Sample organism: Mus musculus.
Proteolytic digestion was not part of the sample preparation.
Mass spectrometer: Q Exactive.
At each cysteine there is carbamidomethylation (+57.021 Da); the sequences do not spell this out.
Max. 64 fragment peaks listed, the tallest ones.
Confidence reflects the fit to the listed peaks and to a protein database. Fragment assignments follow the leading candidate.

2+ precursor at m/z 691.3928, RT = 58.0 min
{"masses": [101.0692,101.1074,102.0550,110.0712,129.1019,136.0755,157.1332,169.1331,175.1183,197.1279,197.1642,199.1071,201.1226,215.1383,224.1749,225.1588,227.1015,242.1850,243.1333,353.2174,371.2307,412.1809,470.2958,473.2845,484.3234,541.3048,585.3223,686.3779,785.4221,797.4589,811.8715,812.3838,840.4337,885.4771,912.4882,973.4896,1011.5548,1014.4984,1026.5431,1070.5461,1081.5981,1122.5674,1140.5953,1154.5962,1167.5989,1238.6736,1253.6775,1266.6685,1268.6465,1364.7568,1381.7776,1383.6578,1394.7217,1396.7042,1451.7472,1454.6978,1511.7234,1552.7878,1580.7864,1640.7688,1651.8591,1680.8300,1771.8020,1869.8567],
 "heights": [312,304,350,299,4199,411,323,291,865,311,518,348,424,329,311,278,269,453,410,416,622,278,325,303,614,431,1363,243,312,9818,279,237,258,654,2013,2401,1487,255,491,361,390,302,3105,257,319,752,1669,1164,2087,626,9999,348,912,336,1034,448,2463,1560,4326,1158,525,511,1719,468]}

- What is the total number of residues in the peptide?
  12 residues.

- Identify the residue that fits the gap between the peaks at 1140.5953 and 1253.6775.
  The gap is 113.0822, which matches leucine or isoleucine (L/I), residue mass 113.0841.

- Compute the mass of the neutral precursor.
  1380.771 Da = 2 × (m/z − 1.00728).

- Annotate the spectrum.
  175.1183 (y1 +R), 473.2845 (y4 +QAV), 797.4589 (y7 +PNI), 912.4882 (y8 +D), 1011.5548 (y9 +V), 1140.5953 (y10 +E), 1253.6775 (y11 +L), 242.1850 (b2 +KL), 371.2307 (b3 +E), 470.2958 (b4 +V), 585.3223 (b5 +D), 224.1749 (b2-H2O), 225.1588 (b2-NH3), 353.2174 (b3-H2O), 101.1074 (a1), 1381.7776 (precursor), 101.0692 (imm. Q), 102.0550 (imm. E)

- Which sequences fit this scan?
  - KLEVDPNIQAVR	99%

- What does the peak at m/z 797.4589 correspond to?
  Peak m/z 797.4589 -> y7: the last 7 residues (PNIQAVR), charge 1+.

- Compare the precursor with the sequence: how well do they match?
  We calculate m/z 691.3935, so the error is -1.1 ppm.

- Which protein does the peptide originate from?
  Keratin, type II cytoskeletal 8 (Krt8, P11679), residues 83 to 94.